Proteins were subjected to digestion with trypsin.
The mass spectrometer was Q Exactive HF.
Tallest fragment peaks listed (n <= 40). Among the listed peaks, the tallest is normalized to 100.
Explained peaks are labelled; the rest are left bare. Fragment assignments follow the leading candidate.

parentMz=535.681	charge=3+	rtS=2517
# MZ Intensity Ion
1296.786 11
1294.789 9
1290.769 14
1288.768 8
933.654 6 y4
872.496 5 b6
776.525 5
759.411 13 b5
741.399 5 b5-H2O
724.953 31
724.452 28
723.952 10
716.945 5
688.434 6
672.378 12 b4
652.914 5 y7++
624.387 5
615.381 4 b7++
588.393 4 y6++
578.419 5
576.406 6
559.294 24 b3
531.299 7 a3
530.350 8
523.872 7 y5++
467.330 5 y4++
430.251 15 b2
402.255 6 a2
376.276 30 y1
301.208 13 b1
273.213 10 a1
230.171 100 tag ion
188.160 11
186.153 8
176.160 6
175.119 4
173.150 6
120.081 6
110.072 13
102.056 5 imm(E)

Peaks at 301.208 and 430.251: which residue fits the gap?
Delta = 129.043; match: glutamate (E) (residue mass 129.043).

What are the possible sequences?
(+229.16)-AEELSLK(+229.16)K(+229.16) (99%)

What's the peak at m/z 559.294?
What appears at m/z 559.294 is b3, namely the first 3 residues (AEE), charge 1+.

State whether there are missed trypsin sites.
1 missed, following K7.

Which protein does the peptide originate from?
Myomesin-1 (Myom1, Q62234), residues 230 to 237.